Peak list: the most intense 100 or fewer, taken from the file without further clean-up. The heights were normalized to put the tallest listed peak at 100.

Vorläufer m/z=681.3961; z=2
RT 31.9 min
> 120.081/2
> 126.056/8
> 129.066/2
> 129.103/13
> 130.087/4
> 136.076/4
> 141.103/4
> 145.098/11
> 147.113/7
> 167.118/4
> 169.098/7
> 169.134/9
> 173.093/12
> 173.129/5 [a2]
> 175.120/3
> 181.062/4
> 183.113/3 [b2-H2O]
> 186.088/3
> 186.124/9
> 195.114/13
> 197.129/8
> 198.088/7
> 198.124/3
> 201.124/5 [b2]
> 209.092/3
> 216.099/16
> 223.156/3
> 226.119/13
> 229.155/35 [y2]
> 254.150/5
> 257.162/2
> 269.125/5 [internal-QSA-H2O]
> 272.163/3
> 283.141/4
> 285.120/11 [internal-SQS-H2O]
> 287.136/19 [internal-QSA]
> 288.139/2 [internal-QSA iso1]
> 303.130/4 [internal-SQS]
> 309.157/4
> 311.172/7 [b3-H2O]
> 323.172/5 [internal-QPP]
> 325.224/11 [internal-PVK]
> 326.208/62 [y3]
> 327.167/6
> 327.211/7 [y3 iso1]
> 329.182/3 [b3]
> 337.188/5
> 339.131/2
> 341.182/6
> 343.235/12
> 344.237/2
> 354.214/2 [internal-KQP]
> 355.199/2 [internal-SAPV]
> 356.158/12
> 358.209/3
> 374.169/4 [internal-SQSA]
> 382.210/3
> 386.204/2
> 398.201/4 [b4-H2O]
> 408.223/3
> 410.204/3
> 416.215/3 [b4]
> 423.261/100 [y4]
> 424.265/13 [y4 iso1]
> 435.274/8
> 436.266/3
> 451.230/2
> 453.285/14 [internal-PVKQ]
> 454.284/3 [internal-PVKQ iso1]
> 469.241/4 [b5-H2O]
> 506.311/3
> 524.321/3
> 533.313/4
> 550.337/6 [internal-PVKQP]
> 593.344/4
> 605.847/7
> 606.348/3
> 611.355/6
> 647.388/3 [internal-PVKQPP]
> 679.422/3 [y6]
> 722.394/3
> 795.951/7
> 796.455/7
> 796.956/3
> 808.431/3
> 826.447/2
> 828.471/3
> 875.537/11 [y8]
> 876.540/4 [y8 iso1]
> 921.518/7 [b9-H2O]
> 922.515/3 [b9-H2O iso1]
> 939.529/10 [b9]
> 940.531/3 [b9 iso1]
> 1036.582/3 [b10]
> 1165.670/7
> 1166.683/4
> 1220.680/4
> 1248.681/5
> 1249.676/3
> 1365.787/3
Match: ISQSAPVKQPPPL
Match confidence: high, 99%
Elemental formula: C62H104N16O18
Theoretical neutral mass: 1360.7715 Da
Mass error: +4.5 ppm
Intensity explained: 53%
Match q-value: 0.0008
Source protein: Transcriptional coactivator YAP1 (YAP1, P46937)
Position in protein: 273-285

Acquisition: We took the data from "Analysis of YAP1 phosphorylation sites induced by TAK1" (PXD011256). Sample from Homo sapiens. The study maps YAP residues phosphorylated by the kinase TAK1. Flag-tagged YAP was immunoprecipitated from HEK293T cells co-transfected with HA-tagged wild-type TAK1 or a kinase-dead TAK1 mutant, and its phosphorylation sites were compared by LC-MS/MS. Recorded for this sample: strain: HEK293T; material: cells; genotype: Flag-YAP with HA-TAK1 kinase-dead overexpression; extract: anti-Flag immunoprecipitate (YAP). Digestion enzyme: trypsin. The measurements used LTQ Orbitrap Elite as the mass spectrometer and HCD for fragmentation.